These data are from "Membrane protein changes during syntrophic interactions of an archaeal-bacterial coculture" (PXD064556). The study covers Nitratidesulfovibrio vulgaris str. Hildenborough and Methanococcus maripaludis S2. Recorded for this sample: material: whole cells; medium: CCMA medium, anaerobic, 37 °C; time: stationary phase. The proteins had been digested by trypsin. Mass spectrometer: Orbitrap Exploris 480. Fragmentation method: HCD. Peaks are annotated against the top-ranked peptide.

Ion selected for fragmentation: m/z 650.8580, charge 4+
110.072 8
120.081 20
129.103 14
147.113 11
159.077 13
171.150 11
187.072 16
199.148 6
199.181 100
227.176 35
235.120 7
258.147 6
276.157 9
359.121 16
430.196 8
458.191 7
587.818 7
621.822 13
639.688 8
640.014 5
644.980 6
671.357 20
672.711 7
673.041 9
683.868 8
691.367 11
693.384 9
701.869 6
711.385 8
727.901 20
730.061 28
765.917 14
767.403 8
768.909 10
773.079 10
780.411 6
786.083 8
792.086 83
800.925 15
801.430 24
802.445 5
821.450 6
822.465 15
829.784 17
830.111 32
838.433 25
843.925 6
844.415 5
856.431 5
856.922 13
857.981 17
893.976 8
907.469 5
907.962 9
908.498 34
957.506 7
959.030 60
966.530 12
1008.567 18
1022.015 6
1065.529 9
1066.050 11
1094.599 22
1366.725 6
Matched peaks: y1 = 147.113 | y2 = 276.157 | y7 = 691.367 | y8 = 838.433 | y9 = 966.530 | y11(2+) = 587.818 | y13(2+) = 701.869 | y14(2+) = 765.917 | y15(2+) = 822.465 | y16(2+) = 857.981 | y17(2+) = 908.498 | y18(2+) = 959.030 | y18(3+) = 639.688 | y19(2+) = 1008.567 | y19(3+) = 672.711 | y21(2+) = 1094.599 | y21(3+) = 730.061 | y22(3+) = 773.079 | y23(3+) = 792.086 | y24(3+) = 829.784 | b2 = 227.176 | b10 = 957.506 | y1-H2O = 129.103 | y2-H2O = 258.147 | b8-H2O = 767.403 | a2 = 199.181 | internal-SA = 159.077 | internal-GE = 187.072 | internal-GEGD = 359.121 | imm. H = 110.072 | imm. F = 120.081 | y19(3+)+i = 673.041 | y24(3+)+i = 830.111
Top hit: ILGEGDVTTAIKVEAHKFSASAVEK
Probability: 0.99
PTMs: none; Formula: C115H190N30O38; Calculated mass: 2599.3857 Da; Explained intensity: 71%; Backbone bonds with an ion: 17 of 24; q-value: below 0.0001; From protein: Large ribosomal subunit protein uL15 (rplO, Q72CG1); Observed mass: 2599.403 Da; Residues whose order the peaks leave open: G5-D6, V13-E14, A15-H16, S19-V23